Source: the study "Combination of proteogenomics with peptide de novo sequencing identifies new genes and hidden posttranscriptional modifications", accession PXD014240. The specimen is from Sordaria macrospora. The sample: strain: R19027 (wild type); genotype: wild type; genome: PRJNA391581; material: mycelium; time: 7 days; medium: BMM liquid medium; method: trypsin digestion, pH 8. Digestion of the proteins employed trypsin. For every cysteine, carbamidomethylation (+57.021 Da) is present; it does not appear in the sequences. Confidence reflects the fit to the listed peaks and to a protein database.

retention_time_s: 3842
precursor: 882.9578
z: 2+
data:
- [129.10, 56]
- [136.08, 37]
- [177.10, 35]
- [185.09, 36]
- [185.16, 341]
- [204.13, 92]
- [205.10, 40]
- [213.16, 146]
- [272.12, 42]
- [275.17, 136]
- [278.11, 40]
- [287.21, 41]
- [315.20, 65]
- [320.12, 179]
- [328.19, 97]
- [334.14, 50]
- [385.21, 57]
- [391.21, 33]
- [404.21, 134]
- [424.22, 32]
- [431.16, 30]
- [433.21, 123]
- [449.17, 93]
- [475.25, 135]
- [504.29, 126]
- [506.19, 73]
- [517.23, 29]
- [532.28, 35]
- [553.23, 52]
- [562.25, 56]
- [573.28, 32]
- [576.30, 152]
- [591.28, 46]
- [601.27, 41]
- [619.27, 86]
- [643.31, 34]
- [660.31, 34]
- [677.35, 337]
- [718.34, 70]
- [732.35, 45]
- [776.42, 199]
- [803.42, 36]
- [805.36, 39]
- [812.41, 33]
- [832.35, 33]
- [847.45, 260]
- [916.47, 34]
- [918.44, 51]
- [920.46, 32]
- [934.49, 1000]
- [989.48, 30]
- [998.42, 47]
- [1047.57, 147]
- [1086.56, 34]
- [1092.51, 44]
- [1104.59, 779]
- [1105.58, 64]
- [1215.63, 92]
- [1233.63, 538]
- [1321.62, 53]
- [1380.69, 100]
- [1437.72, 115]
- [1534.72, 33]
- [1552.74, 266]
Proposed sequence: LVDGFEGISAVTTAEAGK
How sure: 99%
Theoretical neutral mass: 1763.8941 Da
Precursor mass error: +3.9 ppm
Intensity explained: 78%
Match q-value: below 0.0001
Protein: Lysophospholipase (SMACR_00918, A0A8S8ZPS0)
Measured neutral mass: 1763.901 Da
Stretches of unproven order: L1-V2, G17-K18
Assignments:
- 129.10: y1-H2O
- 177.10: int(GF-CO)
- 185.16: a2
- 204.13: y2
- 205.10: int(GF)
- 213.16: b2
- 272.12: int(VDG)
- 275.17: y3
- 320.12: int(DGF)
- 328.19: b3
- 334.14: int(GFE)
- 385.21: b4
- 404.21: y4
- 449.17: int(DGFE)
- 475.25: y5
- 532.28: b5
- 576.30: y6
- 643.31: b6-H2O
- 677.35: y7
- 718.34: b7
- 776.42: y8
- 847.45: y9
- 916.47: y10-H2O
- 934.49: y10
- 1047.57: y11
- 1104.59: y12
- 1215.63: y13-H2O
- 1233.63: y13
- 1380.69: y14
- 1437.72: y15
- 1552.74: y16